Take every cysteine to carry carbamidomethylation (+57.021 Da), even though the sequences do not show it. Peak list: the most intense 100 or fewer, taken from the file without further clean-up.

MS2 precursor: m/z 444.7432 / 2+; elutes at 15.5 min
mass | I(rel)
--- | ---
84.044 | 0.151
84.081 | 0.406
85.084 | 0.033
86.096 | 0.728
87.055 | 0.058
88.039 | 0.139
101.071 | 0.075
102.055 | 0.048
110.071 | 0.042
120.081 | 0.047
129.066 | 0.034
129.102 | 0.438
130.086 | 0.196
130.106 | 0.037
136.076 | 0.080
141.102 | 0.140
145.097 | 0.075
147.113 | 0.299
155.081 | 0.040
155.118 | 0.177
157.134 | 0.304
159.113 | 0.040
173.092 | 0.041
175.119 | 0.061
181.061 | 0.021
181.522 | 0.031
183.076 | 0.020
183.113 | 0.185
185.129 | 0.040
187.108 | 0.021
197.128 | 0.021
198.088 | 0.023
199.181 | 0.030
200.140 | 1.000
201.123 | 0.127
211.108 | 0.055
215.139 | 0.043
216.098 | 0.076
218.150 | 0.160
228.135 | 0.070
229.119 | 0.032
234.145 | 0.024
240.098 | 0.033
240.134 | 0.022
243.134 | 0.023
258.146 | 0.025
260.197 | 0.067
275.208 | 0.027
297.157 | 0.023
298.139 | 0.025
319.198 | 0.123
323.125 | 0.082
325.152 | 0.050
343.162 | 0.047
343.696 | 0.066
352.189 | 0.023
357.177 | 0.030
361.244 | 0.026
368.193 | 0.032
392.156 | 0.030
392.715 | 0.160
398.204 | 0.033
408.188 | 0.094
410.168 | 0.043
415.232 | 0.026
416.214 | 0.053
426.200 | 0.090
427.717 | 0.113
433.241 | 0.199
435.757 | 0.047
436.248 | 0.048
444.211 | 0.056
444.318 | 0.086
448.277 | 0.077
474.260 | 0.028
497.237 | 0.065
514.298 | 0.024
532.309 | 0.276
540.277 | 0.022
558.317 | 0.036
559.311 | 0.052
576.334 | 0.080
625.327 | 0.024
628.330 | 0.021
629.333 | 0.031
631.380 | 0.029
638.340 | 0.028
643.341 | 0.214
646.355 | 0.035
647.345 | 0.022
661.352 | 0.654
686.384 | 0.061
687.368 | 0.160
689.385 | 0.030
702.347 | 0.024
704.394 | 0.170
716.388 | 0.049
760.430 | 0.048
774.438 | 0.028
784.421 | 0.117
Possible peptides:
1. NIEVNTAK | 0.99
Modifications: none
Calculated monoisotopic mass: 887.4712 Da
Cleavages seen: 7 of 7
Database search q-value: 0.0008
Source protein: Uncharacterized protein (KIW84_076883, A0A9D4VZG8)
Position in protein: 385-392
Precursor neutral mass: 887.472 Da
Ions assigned:
* 200.14 = a2
* 86.10 = imm(L/I)
* 661.35 = y6
* 129.10 = y1-H2O
* 84.08 = imm(K-NH3)
* 147.11 = y1
* 532.31 = y5
* 643.34 = y6-H2O
* 433.24 = y4
* 130.09 = y1-NH3
* 218.15 = y2
* 84.04 = imm(E-H2O)
* 201.12 = y2-NH3
* 319.20 = y3
* 216.10 = internal NT
* 145.10 = internal TA-CO
* 228.14 = b2
* 87.06 = a1
* 444.21 = internal EVNT
* 211.11 = b2-NH3
* 416.21 = y4-NH3
* 325.15 = internal EVN-H2O
* 102.06 = imm(E)
* 343.16 = internal EVN
* 215.14 = internal IE-CO
* 173.09 = internal TA
* 155.08 = internal TA-H2O
* 130.11 = y1-H2O isotope
* 85.08 = imm(K-NH3) isotope
* 229.12 = internal EV
* 357.18 = b3
* 774.44 = y7
* 415.23 = y4-H2O
* 258.15 = y5-NH3²⁺
* 514.30 = y5-H2O
* 243.13 = internal IE
* 198.09 = internal NT-H2O

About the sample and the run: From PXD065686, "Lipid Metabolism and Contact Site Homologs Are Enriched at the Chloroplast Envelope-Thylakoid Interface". The material is from Lathyrus oleraceus. The sample: material: chloroplast membrane fraction; extract: sucrose gradient membrane fraction, in-gel tryptic digest. The digest was prepared with trypsin. Which instrument? Orbitrap Eclipse.